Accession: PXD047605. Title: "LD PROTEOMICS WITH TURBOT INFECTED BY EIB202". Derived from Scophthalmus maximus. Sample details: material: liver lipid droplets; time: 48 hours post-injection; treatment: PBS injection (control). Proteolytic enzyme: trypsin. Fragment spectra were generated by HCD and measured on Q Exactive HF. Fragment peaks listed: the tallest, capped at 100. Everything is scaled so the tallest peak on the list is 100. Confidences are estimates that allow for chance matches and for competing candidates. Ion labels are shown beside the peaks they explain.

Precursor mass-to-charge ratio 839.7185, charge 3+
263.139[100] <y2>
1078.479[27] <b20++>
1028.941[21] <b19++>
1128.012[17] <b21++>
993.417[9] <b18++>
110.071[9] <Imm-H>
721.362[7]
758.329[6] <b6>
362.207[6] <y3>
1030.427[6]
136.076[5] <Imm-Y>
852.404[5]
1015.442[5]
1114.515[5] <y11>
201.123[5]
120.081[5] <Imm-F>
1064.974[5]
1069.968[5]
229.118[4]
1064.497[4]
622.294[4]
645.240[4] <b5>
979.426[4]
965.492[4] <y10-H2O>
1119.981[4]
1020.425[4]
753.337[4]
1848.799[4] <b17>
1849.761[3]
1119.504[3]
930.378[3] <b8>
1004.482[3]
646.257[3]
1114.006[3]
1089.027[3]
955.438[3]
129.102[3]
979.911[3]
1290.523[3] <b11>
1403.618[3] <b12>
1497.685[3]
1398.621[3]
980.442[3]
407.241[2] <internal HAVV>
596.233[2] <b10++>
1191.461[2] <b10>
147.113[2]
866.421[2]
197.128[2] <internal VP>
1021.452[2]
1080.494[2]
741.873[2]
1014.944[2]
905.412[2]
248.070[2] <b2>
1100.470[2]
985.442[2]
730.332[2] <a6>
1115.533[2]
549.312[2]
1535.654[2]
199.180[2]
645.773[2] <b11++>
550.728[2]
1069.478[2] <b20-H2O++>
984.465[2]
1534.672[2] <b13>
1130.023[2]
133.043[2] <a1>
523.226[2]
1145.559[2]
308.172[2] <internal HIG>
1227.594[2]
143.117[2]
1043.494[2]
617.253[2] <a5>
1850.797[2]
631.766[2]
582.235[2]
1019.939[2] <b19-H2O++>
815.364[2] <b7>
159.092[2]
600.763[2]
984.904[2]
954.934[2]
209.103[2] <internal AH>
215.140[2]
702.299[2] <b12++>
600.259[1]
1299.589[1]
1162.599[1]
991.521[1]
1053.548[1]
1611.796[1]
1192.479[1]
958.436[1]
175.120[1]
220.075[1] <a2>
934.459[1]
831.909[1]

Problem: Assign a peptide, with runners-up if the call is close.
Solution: C(+57.02)SPYHIGDTC(+57.02)VLMGDAAHAVVPF [99%]